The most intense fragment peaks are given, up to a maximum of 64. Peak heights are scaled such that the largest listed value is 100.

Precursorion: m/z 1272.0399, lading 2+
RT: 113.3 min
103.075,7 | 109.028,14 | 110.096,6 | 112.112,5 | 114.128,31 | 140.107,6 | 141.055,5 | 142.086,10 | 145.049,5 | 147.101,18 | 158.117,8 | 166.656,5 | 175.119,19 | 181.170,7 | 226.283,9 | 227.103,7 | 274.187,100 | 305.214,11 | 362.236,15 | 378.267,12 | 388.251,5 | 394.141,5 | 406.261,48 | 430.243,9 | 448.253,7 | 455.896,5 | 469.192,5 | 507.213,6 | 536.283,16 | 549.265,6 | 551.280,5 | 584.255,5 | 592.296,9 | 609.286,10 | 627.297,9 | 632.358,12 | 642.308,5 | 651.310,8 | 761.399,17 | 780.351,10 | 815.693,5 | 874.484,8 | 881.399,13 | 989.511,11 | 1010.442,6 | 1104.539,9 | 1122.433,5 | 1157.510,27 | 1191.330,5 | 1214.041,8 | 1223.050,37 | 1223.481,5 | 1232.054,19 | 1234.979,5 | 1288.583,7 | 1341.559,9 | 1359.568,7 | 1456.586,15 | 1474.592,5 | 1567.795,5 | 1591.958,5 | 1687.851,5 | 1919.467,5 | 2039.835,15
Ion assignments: 175.12 [y1] | 227.10 [internal-PE] | 274.19 [y2] | 305.21 [tag ion] | 378.27 [a1] | 406.26 [b1] | 536.28 [y4] | 584.26 [internal-PEELD] | 632.36 [b3] | 651.31 [y5] | 761.40 [b4] | 780.35 [y6] | 874.48 [b5] | 881.40 [y7] | 989.51 [b6] | 1010.44 [y8] | 1104.54 [b7] | 1157.51 [y9] | 1223.05 [prec-H3PO4++] | 1288.58 [b9-H3PO4] | 1341.56 [y11-H3PO4] | 1456.59 [y12-H3PO4] | 2039.84 [y17-H3PO4]
Assignment: [TMTpro]-TPEELDDS[Phospho]DFETEDFDVR (confidence 99%)
Chemical formula: C99[13C]7H157N22[15N]2O46P
Theoretical neutral mass: 2542.0597 Da
From protein: Catenin alpha-1 (CTNNA1, P35221)
Measured neutral mass: 2542.065 Da
Residues whose order the peaks leave open: P2-E3, S8-D9, F15-D16

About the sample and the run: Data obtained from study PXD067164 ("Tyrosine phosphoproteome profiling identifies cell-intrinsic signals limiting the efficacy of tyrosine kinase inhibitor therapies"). Species of origin: Homo sapiens. Sample conditions: material: cultured cancer cells; medium: RPMI-1640 with 10% FBS; extract: phosphotyrosine peptide immunoprecipitation then Fe-NTA enrichment. Cleaved with trypsin. MS instrument: Orbitrap Exploris 480 | fragmentation: HCD.